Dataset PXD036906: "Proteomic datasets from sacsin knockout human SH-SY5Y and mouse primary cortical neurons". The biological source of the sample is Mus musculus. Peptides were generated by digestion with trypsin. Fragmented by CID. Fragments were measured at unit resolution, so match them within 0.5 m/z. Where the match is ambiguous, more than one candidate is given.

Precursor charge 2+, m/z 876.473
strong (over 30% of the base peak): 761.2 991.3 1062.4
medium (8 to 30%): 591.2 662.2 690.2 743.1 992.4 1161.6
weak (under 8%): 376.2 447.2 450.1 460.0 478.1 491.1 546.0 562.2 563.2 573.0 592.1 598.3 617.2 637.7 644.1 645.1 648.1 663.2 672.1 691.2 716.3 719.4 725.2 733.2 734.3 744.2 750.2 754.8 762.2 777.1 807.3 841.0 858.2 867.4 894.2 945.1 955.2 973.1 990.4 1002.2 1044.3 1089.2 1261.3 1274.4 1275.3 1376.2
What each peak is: b5-18 at 460.0; b5 at 478.1; y3 at 562.2; a6 at 563.2; b6 at 591.2; b6+i at 592.1; a7 at 662.2; y4 at 663.2; b7-18 at 672.1; b7 at 690.2; b7+i at 691.2; y12^2 at 719.4; b8-18 at 743.1; b8-18+i at 744.2; y13^2 at 754.8; b8 at 761.2; b8+i at 762.2; y6 at 807.3; b9 at 858.2; precursor-18^2 at 867.4; y8 at 991.3; y8+i at 992.4; y9 at 1062.4; y10 at 1161.6; y11 at 1274.4; y11+i at 1275.3
Best candidate: SGVAYIVAPSGSTADK[+229.1629] - 0.99
PTMs: a TMT 6/10/11-plex tag on K16 | Molecular formula: C74[13C]4H127N18[15N]O26 | Theoretical neutral mass: 1750.9304 Da | Share of listed intensity explained: 87% | Source protein: Bifunctional purine biosynthesis protein ATIC (Atic, Q9CWJ9) | Protein's organism: Mus musculus